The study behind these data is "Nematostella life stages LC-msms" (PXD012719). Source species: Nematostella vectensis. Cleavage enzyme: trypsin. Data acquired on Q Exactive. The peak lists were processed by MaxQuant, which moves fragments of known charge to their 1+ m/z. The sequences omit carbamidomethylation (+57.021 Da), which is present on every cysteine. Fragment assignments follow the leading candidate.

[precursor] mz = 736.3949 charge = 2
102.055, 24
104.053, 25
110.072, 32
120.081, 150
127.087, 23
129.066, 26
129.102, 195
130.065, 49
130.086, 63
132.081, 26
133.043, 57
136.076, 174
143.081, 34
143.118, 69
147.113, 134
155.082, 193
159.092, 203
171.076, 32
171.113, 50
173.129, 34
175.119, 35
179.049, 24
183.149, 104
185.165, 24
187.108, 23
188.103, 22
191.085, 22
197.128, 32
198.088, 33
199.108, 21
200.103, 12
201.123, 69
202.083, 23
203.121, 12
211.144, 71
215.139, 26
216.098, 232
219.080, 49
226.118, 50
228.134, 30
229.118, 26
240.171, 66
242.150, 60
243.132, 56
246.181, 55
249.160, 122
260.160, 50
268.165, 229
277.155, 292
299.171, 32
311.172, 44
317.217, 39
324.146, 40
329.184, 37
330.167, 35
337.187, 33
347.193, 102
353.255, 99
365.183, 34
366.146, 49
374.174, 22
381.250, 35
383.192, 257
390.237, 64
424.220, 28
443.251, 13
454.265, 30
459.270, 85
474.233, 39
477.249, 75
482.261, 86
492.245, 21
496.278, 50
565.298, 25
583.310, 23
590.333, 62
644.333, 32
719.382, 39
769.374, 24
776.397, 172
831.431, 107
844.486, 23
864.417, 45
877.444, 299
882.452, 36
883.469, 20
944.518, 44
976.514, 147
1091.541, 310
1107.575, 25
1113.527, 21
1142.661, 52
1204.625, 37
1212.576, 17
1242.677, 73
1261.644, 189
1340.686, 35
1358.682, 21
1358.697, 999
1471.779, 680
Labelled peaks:
  147.11 y1+ +K
  246.18 y2+ +V
  317.22 y3+ +A
  477.25 y4+ +C
  590.33 y5+ +L
  719.38 y6+ +E
  776.40 y7+ +G
  877.44 y8+ +T
  976.51 y9+ +V
  1091.54 y10+ +D
  1204.63 y11+ +I
  1261.64 y12+ +G
  1358.70 y13+ +P
  211.14 b2+ +IP
  268.17 b3+ +G
  381.25 b4+ +I
  496.28 b5+ +D
  882.45 b9+
  129.10 y1-H2O+
  130.09 y1-NH3+
  1340.69 y13-H2O+
  183.15 a2+
  240.17 a3+
  353.26 a4+
  1471.78 parent+
  383.19 internal PGID
  482.26 internal PGIDV
  583.31 internal PGIDVT
  102.06 immonium E
  133.04 immonium C(cam)
Top hit: IPGIDVTGELCAVK
Estimated probability: 99%
Also possible: none
Molecular formula: C64H110N16O21S
Theoretical neutral mass: 1470.7752 Da
Precursor mass error: +0.0 ppm
Source protein: Tudor domain-containing protein (NEMVEDRAFT_v1g246510, A7SP53)
Position in protein: 1301-1314
Observed mass: 1470.775 Da
Order taken from the database: none